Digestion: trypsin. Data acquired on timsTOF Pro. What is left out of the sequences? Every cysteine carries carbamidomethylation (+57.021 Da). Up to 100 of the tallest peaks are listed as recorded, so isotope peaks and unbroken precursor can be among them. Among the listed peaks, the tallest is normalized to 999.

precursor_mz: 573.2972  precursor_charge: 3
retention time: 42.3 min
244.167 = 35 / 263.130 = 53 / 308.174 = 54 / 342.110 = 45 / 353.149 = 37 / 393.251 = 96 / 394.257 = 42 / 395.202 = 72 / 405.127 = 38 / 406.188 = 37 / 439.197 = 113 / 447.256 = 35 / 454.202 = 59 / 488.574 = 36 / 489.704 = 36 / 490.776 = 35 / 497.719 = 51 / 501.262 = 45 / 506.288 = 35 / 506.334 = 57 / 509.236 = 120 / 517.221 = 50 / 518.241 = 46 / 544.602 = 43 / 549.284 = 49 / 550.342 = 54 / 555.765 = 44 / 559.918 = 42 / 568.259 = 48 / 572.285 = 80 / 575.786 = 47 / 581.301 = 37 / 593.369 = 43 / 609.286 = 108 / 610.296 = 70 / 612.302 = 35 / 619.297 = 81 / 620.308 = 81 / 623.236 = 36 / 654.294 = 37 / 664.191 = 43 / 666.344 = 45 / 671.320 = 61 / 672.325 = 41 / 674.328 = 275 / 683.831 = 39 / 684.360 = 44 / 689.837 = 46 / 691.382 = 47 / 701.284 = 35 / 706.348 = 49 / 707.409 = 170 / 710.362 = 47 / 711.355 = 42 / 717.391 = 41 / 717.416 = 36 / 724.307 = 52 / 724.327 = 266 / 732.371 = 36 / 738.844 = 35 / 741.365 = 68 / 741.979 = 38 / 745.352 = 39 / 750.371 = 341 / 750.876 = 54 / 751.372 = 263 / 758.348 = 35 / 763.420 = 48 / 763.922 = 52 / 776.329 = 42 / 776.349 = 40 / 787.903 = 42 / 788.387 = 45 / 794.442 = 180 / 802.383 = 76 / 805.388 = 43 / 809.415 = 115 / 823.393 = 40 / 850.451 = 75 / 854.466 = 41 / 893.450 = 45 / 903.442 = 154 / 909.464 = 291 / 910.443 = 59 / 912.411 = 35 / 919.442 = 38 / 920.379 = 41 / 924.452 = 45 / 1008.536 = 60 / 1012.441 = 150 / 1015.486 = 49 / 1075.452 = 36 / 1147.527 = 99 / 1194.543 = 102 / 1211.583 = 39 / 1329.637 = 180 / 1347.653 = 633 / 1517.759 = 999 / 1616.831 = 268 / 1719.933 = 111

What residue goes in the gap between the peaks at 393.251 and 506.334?
Difference 113.083, in line with leucine or isoleucine (L/I) (residue mass 113.084).

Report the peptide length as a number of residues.
Peptide length = 16 residues.

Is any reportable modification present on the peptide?
No, there is none to report.

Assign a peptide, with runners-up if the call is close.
{"TVAVHSDVDSNSLFVK": 0.99}

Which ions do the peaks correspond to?
244.167 = a(3) | 308.174 = internal AVH | 393.251 = y(3) | 394.257 = y(3)+i | 395.202 = internal AVHS | 439.197 = internal VHSD | 506.334 = y(4) | 593.369 = y(5) | 674.328 = y(12)²⁺ | 707.409 = y(6) | 750.371 = y(14)-H2O²⁺ | 750.876 = y(14)-H2O²⁺+i | 794.442 = y(7) | 809.415 = b(8) | 909.464 = y(8) | 924.452 = b(9) | 1008.536 = y(9) | 1194.543 = b(12)-H2O | 1329.637 = y(12)-H2O | 1347.653 = y(12) | 1517.759 = y(14) | 1616.831 = y(15)

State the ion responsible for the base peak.
The peak at m/z 1517.759 is y(14): the last 14 residues (AVHSDVDSNSLFVK), charge 1+.

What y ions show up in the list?
y3, y4, y5, y6, y7, y8, y9, y12, y14 and y15.

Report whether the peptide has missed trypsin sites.
No, none.

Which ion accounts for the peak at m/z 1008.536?
The peak at m/z 1008.536 belongs to y(9), i.e. the last 9 residues (VDSNSLFVK), charge 1+.